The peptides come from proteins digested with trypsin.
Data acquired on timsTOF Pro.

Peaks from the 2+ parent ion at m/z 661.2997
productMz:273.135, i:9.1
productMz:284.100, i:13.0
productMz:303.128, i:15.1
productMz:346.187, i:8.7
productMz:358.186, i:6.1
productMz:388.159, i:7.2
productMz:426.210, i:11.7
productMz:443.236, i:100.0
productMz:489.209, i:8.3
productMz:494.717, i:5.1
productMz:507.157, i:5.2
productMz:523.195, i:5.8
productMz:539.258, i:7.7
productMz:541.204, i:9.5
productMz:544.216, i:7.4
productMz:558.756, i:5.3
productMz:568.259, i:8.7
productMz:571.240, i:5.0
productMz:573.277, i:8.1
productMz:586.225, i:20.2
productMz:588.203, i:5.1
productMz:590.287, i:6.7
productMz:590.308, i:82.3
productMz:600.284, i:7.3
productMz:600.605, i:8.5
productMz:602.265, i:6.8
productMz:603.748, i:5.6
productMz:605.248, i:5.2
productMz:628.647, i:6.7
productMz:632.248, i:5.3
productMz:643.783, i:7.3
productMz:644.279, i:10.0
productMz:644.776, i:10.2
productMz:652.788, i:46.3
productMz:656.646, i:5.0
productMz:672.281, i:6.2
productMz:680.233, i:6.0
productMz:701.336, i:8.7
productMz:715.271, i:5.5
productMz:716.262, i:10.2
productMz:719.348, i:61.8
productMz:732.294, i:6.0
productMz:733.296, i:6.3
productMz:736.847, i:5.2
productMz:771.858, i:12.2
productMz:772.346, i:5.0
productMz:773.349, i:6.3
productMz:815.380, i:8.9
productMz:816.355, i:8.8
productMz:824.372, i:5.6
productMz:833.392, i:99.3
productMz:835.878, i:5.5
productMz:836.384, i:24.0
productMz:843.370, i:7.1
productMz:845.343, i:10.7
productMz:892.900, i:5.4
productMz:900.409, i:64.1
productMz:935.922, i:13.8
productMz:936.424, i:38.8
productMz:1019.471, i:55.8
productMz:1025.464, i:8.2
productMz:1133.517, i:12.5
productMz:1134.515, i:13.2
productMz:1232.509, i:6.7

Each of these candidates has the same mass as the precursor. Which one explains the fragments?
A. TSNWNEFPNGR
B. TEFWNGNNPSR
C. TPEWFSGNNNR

Best fit: A
The counts of b and y ions that match are 10 for A, 0 for B and 0 for C.

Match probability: 99%
Assigned peaks: y4 443.236; y7 833.392; y5 590.308; y6 719.348; y8 1019.471; precursor-NH3²⁺ 652.788; b5-NH3 586.225; b3 303.128; y9+i 1134.515; y9 1133.517; y4-NH3 426.210; y7-H2O 815.380; y7-NH3 816.355; y3 346.187; y6-H2O 701.336; b4 489.209; y5-NH3 573.277; int NWNE 544.216; int SNW 388.159; y10-NH3²⁺ 602.265; b6 732.294; b6-NH3 715.271; y9-NH3²⁺ 558.756